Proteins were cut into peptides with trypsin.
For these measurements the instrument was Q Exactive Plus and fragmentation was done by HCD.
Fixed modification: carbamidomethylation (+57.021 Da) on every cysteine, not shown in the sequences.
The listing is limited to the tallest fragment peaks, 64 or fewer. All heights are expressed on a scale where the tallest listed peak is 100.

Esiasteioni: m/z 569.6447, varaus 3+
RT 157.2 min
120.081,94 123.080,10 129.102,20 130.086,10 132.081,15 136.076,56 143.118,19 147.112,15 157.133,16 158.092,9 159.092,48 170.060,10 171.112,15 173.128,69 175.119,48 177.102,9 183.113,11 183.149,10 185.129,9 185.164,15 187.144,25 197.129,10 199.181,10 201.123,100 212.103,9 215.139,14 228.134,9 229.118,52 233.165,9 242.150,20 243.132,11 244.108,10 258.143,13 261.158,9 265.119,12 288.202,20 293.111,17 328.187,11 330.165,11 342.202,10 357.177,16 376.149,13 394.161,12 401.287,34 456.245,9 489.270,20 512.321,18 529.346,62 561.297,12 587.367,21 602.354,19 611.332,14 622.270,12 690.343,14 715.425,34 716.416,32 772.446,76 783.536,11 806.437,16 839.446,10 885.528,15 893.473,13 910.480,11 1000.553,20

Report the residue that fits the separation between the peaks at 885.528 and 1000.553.
They sit 115.025 apart, and that matches aspartate (D) (residue mass 115.027).

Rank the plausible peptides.
TVYETLDIGWQLLR
Probability correct: 0.99
Lower-ranked matches: none found

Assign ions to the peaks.
* 136.076 = imm(Y)
* 143.118 = internal-IG-CO
* 158.092 = y(1)-NH3
* 159.092 = imm(W)
* 171.112 = internal-IG
* 173.128 = a(2)
* 175.119 = y(1)
* 183.113 = b(2)-H2O
* 187.144 = internal-TL-CO
* 197.129 = internal-TL-H2O
* 201.123 = b(2)
* 215.139 = internal-TL
* 229.118 = internal-LD
* 242.150 = internal-QL
* 244.108 = internal-GW
* 265.119 = internal-YE-CO
* 288.202 = y(2)
* 293.111 = internal-YE
* 330.165 = internal-TLD
* 342.202 = internal-LDI
* 376.149 = internal-YET-H2O
* 394.161 = internal-YET
* 401.287 = y(3)
* 512.321 = y(4)-NH3
* 529.346 = y(4)
* 715.425 = y(5)
* 772.446 = y(6)
* 885.528 = y(7)
* 1000.553 = y(8)

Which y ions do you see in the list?
y1, y2, y3, y4, y5, y6, y7 and y8.